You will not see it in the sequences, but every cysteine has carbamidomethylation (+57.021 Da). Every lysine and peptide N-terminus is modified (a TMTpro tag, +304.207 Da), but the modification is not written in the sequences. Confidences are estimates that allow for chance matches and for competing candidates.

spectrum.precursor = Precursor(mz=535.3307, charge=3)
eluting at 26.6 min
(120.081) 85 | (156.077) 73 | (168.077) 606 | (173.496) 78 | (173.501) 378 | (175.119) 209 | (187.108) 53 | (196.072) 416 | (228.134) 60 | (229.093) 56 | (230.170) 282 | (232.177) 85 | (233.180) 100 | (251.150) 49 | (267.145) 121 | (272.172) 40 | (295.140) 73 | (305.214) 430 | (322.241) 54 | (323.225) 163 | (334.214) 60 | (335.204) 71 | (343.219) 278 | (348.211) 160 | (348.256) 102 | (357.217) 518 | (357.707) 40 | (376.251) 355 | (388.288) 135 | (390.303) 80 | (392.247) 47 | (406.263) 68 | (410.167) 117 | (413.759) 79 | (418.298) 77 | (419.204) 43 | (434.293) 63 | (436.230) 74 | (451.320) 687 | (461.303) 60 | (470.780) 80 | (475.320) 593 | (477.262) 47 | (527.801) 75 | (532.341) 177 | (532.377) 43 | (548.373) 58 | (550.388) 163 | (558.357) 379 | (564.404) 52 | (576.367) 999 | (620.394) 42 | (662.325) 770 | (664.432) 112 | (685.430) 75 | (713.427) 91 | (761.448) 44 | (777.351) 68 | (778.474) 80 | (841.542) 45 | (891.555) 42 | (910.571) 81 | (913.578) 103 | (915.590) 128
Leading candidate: AVTHLNNVK (secure, 99%)
Formula: C59[13C]14H124N16[15N]4O19 | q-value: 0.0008 | Neutral mass: 1602.970 Da | Stretches of unproven order: none
Labelled peaks:
(120.081) 85 [none] | (156.077) 73 [none] | (168.077) 606 [none] | (173.496) 78 [none] | (173.501) 378 [none] | (175.119) 209 [none] | (187.108) 53 [none] | (196.072) 416 [none] | (228.134) 60 [int(LN)] | (229.093) 56 [int(NN)] | (230.170) 282 [none] | (232.177) 85 [none] | (233.180) 100 [none] | (251.150) 49 [int(HL)] | (267.145) 121 [none] | (272.172) 40 [none] | (295.140) 73 [none] | (305.214) 430 [intact tag] | (322.241) 54 [none] | (323.225) 163 [none] | (334.214) 60 [none] | (335.204) 71 [none] | (343.219) 278 [none] | (348.211) 160 [b4-H2O^2+] | (348.256) 102 [a1] | (357.217) 518 [b4^2+] | (357.707) 40 [none] | (376.251) 355 [b1] | (388.288) 135 [none] | (390.303) 80 [none] | (392.247) 47 [none] | (406.263) 68 [none] | (410.167) 117 [none] | (413.759) 79 [b5^2+] | (418.298) 77 [none] | (419.204) 43 [none] | (434.293) 63 [y1-NH3] | (436.230) 74 [none] | (451.320) 687 [y1] | (461.303) 60 [none] | (470.780) 80 [b6^2+] | (475.320) 593 [b2] | (477.262) 47 [none] | (527.801) 75 [b7^2+] | (532.341) 177 [none] | (532.377) 43 [y2-H2O] | (548.373) 58 [a3] | (550.388) 163 [y2] | (558.357) 379 [b3-H2O] | (564.404) 52 [none] | (576.367) 999 [b3] | (620.394) 42 [none] | (662.325) 770 [none] | (664.432) 112 [y3] | (685.430) 75 [a4] | (713.427) 91 [b4] | (761.448) 44 [y4-NH3] | (777.351) 68 [none] | (778.474) 80 [y4] | (841.542) 45 [none] | (891.555) 42 [y5] | (910.571) 81 [none] | (913.578) 103 [none] | (915.590) 128 [none]

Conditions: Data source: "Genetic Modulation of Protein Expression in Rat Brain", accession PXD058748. organism=Rattus norvegicus. Recorded for this sample: material: whole brain. Enzymatic digestion was performed using trypsin. Fragmentation: HCD; instrument: Orbitrap Fusion.